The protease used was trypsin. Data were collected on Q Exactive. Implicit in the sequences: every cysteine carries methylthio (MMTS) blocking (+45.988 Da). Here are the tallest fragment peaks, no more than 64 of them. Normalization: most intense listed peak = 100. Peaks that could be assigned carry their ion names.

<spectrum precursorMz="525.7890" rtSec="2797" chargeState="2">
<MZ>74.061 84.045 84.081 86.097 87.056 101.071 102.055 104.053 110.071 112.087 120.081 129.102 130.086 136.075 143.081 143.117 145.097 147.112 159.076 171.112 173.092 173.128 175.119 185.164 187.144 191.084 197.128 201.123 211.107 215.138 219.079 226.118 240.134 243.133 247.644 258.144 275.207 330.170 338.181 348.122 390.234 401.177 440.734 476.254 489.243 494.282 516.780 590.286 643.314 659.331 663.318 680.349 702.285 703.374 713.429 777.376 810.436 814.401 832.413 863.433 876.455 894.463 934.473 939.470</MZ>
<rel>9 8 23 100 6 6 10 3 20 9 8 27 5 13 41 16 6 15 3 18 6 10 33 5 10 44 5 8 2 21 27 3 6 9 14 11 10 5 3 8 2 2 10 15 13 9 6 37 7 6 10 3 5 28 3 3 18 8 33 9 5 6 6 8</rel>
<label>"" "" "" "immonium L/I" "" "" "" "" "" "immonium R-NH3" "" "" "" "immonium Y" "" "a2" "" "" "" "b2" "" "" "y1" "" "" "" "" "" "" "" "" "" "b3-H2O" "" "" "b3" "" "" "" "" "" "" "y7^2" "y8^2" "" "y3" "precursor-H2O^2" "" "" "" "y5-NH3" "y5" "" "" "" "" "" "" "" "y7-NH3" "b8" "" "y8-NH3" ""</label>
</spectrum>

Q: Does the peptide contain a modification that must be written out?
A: The answer is no.

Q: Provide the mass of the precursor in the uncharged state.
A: That works out to 1049.563 Da: (m/z − 1.00728) × 2.

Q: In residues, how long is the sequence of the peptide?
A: 9 residues.

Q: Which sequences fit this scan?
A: VASLADYRR
Assignment confidence: high
Probable second peptide in the scan: SMELTANER (2+, m/z 525.75): b2 219.079, b3 348.122, y4 489.243, y5 590.286, y6 703.374, y7 832.413